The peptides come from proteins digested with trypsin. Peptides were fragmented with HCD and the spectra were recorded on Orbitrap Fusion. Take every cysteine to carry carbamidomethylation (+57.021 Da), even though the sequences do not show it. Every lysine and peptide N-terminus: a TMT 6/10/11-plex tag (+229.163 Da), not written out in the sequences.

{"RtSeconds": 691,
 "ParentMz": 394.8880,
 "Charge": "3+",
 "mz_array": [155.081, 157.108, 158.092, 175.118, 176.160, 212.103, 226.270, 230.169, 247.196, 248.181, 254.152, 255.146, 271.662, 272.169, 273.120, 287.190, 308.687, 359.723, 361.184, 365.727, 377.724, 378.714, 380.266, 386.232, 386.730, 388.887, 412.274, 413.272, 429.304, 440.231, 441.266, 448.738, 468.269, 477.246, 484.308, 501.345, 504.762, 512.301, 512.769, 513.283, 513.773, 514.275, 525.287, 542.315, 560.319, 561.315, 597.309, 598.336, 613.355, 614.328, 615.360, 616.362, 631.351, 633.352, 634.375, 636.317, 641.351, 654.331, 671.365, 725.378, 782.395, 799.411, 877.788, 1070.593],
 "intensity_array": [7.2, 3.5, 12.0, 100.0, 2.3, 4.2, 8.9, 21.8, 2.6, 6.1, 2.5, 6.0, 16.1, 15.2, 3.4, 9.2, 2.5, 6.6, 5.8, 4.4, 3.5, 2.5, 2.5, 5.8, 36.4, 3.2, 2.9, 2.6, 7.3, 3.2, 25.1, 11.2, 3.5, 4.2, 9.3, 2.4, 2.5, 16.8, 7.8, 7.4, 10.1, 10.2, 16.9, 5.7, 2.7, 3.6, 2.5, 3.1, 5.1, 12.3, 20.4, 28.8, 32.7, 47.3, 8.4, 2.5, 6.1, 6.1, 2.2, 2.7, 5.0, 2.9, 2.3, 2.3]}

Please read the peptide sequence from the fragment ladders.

The precursor, m/z 394.8880 with charge state 3+, has neutral mass 1181.642 Da.

y series | from C-terminus | start H2O + H+ (19.018):
y1 175.118: +156.100 = R
y2 272.169: +97.051 = P
y? 542.315: +270.146 = a gap that may be N + R (this step gives no order)
y? 671.365: +129.050 = E
y? 799.411: +128.046 = a gap that may be Q, or A + G (this step gives no order)
End of the y ladder to MH+: 383.24 = a gap that may be G + P, after taking off the terminal +229.16 (this step gives no order)

b series from the N-terminal end, starting value H+ (1.007):
b1 287.190: +286.183 = G with the terminal +229.16
b3 441.266: +154.076 = a gap that may be G + P (this step gives no order)
b4 512.301: +71.035 = A
b5 641.351: +129.050 = E

The complement of y 799.411 lies 97.06 from b 287.190: P
The complement of y 799.411 lies 57.02 from b 441.266: G

Together the steps give GPGAE[270.146 Da]PR, with each open stretch written as its mass.

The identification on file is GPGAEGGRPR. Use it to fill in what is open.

GGR accounts for the 270.146 gap (calc. 270.144).
Peptide mass: 1181.647 Da (calculated).

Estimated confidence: 99%
Explained peaks:
  175.118 y1
  441.266 b3
  230.169 intact tag
  525.287 y5-NH3
  512.301 b4
  271.662 y5²⁺
  272.169 y2
  158.092 y1-NH3
  448.738 y9²⁺
  484.308 a4
  287.190 b1
  155.081 int. PG
  641.351 b5
  654.331 y6-NH3
  255.146 y2-NH3
  542.315 y5
  782.395 y8-NH3
  468.269 y4-NH3
  157.108 y1-H2O
  440.231 y9-NH3²⁺
  388.887 parent-H2O³⁺
  799.411 y8
  725.378 y7-NH3
  413.272 a3
  671.365 y6